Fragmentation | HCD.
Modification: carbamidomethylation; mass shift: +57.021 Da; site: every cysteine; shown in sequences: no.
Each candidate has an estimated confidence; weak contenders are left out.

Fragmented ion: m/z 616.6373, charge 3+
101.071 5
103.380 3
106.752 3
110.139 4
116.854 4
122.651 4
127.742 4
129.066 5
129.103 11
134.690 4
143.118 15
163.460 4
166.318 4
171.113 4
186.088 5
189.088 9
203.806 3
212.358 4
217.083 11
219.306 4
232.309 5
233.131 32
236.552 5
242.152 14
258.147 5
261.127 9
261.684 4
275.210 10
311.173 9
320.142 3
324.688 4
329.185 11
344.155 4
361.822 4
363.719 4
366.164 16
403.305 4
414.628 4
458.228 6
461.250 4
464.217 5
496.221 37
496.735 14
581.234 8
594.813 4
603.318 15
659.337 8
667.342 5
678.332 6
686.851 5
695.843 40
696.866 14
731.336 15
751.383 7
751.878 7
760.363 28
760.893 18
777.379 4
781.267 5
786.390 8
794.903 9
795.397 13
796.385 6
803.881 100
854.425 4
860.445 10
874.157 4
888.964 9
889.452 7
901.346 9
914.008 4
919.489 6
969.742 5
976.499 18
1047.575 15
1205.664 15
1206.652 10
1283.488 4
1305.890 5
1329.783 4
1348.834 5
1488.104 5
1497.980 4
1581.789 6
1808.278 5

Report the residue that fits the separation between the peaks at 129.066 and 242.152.
The two peaks differ by 113.086; this matches leucine or isoleucine (L/I), residue mass 113.084.

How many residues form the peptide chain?
It contains 18 residues.

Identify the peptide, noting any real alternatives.
AGISEGQGTAGEEEEKKK (99%)

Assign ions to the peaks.
y15²⁺ (803.881) | y13²⁺ (695.843) | y14²⁺ (760.363) | y8 (976.499) | y11²⁺ (603.318) | b3 (242.152) | b4 (329.185) | y1-H2O (129.103) | y16²⁺ (860.445) | y2 (275.210) | b4-H2O (311.173) | b5 (458.228) | y7 (919.489) | b2 (129.066) | GIS internal (258.147) | a2 (101.071) | y12²⁺ (667.342) | y13-H2O²⁺ (686.851) | y3 (403.305)

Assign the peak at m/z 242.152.
That peak, m/z 242.152, is b3: the first 3 residues (AGI), charge 1+.

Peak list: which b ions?
b2, b3, b4 and b5.

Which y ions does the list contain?
y2, y3, y7, y8, y11, y12, y13, y14, y15 and y16.